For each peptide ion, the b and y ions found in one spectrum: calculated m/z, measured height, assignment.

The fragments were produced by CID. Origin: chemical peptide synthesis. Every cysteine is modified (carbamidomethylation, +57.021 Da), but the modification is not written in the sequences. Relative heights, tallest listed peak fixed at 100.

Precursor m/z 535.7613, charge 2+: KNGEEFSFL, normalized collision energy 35
215.108 1 b4++
243.145 4 b2+
279.170 28 y2+
300.167 1 b3+
353.164 1 b6++
366.202 12 y3+
396.680 3 b7++
429.209 17 b4+
470.214 79 b8++
513.271 24 y4+
558.252 15 b5+
642.313 25 y5+
705.320 32 b6+
771.356 2 y6+
792.352 49 b7+
828.377 7 y7+
939.421 100 b8+
942.420 2 y8+

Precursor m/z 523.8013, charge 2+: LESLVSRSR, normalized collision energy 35
175.119 10 y1+
243.134 16 b2+
253.146 2 y4++
262.151 7 y2+
302.680 3 y5++
330.166 11 b3+
359.222 6 y6++
402.738 100 y7++
418.252 5 y3+
443.250 6 b4+
467.259 14 y8++
505.284 76 y4+
542.318 3 b5+
604.353 16 y5+
629.350 2 b6+
717.437 3 y6+
785.452 7 b7+
804.469 15 y7+
872.484 10 b8+
933.511 2 y8+

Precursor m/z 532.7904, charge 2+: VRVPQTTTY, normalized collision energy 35
182.081 36 y1+
256.177 29 b2+
283.129 70 y2+
290.682 1 b5++
341.206 4 b6++
355.245 53 b3+
384.177 20 y3+
391.730 8 b7++
442.253 100 b8++
452.298 3 b4+
485.224 24 y4+
580.357 51 b5+
613.283 2 y5+
681.404 44 b6+
710.336 47 y6+
782.452 94 b7+
809.404 47 y7+
883.500 88 b8+
965.505 1 y8+

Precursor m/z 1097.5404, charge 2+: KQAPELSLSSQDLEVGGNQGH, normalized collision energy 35
328.198 4 b3+
341.157 3 y3+
425.251 1 b4+
455.200 7 y4+
512.221 14 y5+
513.236 4 y10++
521.282 1 b10++
554.293 10 b5+
569.243 87 y6+
577.265 1 y11++
585.312 1 b11++
664.297 1 y13++
667.377 22 b6+
668.311 75 y7+
699.367 1 b13++
754.409 17 b7+
764.355 1 y15++
797.354 24 y8+
813.423 2 b15++
820.897 2 y16++
867.493 46 b8+
870.444 2 b17++
885.419 1 y17++
910.438 100 y9+
927.466 1 b18++
933.945 26 y18++
954.525 33 b9+
969.464 25 y19++
991.495 6 b19++
1020.006 12 b20++
1025.465 59 y10+
1033.493 17 y20++
1041.557 14 b10+
1153.523 10 y11+
1169.616 27 b11+
1240.555 52 y12+
1284.643 86 b12+
1327.587 94 y13+
1397.727 46 b13+
1440.671 36 y14+
1526.770 71 b14+
1527.703 79 y15+
1625.838 91 b15+
1640.787 23 y16+
1682.859 14 b16+
1739.881 7 b17+
1769.830 4 y17+
1853.924 14 b18+
1866.883 58 y18+
1937.920 18 y19+
1981.983 15 b19+

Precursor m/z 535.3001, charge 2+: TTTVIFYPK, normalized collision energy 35
203.103 17 b2+
244.166 8 y2+
304.150 2 b3+
334.194 1 y5++
383.729 1 y6++
403.219 10 b4+
407.229 31 y3+
434.252 12 y7++
484.776 2 y8++
516.303 12 b5+
554.297 32 y4+
663.371 14 b6+
667.381 49 y5+
766.450 22 y6+
826.435 5 b7+
867.497 100 y7+
923.487 1 b8+
968.545 1 y8+

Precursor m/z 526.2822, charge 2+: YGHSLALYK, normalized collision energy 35
221.092 1 b2+
223.095 1 b4++
304.194 1 y5++
310.176 7 y2+
315.156 1 b6++
347.710 1 y6++
358.151 9 b3+
371.698 1 b7++
416.240 100 y7++
423.260 3 y3+
444.751 20 y8++
445.183 20 b4+
453.229 1 b8++
494.297 5 y4+
558.267 2 b5+
607.381 8 y5+
629.304 3 b6+
694.413 32 y6+
742.388 8 b7+
831.472 4 y7+
888.494 3 y8+
905.452 9 b8+

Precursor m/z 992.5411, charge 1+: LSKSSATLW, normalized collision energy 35
318.181 1 y2+
329.218 3 b3+
416.250 3 b4+
419.229 1 y3+
490.266 1 y4+
503.282 2 b5+
574.320 15 b6+
577.298 1 y5+
664.330 2 y6+
675.367 20 b7+
788.451 100 b8+
792.425 12 y7+
879.457 2 y8+